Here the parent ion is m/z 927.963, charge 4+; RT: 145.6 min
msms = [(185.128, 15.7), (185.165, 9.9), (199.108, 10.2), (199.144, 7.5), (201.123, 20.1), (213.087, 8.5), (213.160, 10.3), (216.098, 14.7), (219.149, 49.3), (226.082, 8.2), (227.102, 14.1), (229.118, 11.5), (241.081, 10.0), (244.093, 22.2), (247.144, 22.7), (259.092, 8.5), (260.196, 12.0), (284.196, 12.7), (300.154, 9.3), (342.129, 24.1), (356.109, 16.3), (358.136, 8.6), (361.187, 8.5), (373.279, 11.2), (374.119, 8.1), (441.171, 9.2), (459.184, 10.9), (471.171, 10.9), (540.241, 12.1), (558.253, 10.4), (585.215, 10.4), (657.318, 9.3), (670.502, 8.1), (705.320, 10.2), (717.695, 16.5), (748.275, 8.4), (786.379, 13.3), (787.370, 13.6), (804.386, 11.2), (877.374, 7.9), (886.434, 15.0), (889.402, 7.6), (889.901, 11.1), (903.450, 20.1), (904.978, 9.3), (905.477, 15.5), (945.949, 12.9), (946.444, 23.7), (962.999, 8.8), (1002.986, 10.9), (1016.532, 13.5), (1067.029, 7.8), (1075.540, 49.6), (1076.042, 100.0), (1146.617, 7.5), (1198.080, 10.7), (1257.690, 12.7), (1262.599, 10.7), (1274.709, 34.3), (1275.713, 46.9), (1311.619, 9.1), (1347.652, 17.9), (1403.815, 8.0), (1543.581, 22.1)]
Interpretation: FVNENTVVIAVEEDPEDENYKPLRENYELLK
Assignment confidence: 0.90
Modifications: none
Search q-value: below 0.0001
Protein: Agmatine deiminase (CT1508, Q8KCB6)
Protein positions: 224-254
Protein's organism: Chlorobaculum tepidum
Order taken from the database: F1-V2, E4-T6, V11-D14, P15-D17, E18-K21, P22-E28, L30-K31
Fragment ions:
m/z 1076.042: y17^2 isotope
m/z 1075.540: y17^2
m/z 219.149: a2
m/z 1275.713: y10 isotope
m/z 1274.709: y10
m/z 342.129: int(EDP)
m/z 247.144: b2
m/z 903.450: b8
m/z 356.109: int(EED-H2O)
m/z 905.477: y14^2 isotope
m/z 886.434: b8-NH3
m/z 787.370: b7-NH3
m/z 1016.532: b9
m/z 786.379: b7-H2O
m/z 284.196: int(VIA)
m/z 1257.690: y10-NH3
m/z 260.196: y2
m/z 373.279: y3
m/z 804.386: b7
m/z 471.171: int(EEDP)
m/z 459.184: int(NENT)
m/z 585.215: int(PEDEN)
m/z 705.320: b6
m/z 300.154: int(AVE)
m/z 904.978: y14^2
m/z 1311.619: y21^2
m/z 358.136: int(NEN)
m/z 361.187: b3
m/z 748.275: int(PEDENY)
m/z 374.119: int(EED)
m/z 1067.029: y17-NH3^2

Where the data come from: Sample source (organism): Chlorobaculum tepidum TLS. The sample: material: whole cell lysate; time: 20 hours post incubation. Digestion was done with trypsin. These are HCD spectra.